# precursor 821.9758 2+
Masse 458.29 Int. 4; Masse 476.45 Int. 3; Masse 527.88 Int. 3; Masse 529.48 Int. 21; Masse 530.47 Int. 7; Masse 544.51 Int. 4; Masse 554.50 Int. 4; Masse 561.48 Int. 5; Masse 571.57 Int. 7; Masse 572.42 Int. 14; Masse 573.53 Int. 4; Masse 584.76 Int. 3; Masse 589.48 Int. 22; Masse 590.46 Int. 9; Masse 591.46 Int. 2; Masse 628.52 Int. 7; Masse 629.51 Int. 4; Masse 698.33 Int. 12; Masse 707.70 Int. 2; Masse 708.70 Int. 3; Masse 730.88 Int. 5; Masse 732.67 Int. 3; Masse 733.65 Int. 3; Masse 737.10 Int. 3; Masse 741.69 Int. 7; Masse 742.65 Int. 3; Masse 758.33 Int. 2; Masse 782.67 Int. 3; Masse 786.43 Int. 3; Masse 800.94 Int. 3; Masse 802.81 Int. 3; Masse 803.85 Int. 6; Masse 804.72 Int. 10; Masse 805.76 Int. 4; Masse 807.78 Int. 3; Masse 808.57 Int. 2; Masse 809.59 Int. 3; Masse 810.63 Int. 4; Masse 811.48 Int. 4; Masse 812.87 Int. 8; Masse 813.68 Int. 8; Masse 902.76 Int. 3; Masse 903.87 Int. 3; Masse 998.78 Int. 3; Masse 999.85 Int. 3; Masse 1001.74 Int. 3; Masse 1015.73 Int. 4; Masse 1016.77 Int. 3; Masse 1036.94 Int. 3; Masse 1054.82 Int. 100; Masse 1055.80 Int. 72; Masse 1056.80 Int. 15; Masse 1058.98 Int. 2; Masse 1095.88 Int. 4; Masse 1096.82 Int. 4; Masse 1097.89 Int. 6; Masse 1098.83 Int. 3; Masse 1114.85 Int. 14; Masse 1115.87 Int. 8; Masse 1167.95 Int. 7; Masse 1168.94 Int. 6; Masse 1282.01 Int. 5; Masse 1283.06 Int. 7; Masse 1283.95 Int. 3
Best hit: TFLNLPSEIVPATLK (firm)
Modified residues: none; Formula: C77H127N17O22; Monoisotopic mass: 1641.9342 Da; Matched intensity: 71%; Bonds covered: 8 of 14; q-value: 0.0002; Protein: Plectin/eS10 N-terminal domain-containing protein (SELMODRAFT_37555, D8RD32); Residues: 78-92; Species: Selaginella moellendorffii; Observed mass: 1641.937 Da
Fragment matches:
ion	m/z
y5	529.48
y6	628.52
y7	741.69
y10	1054.82
y11	1167.95
y12	1282.01
y13++	698.33
b4	476.45
b5	589.48
b8	902.76
b9	1015.73
b10	1114.85
b12	1283.06
b4-H2O	458.29
b5-H2O	571.57
b5-NH3	572.42
b9-NH3	998.78
a5	561.48
y5 isotope	530.47
b5-NH3 isotope	573.53
b5 isotope	590.46
y6 isotope	629.51
y7 isotope	742.65
b9 isotope	1016.77
y10 isotope	1055.80
b10 isotope	1115.87
y11 isotope	1168.94
b12 isotope	1283.95

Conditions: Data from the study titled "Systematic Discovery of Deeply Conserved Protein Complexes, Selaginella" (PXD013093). The sample originates from Selaginella moellendorffii. The digestion used trypsin. Mass spectrometer used: Orbitrap Fusion Lumos. Fragment masses are of low resolution, good to about 0.5 m/z.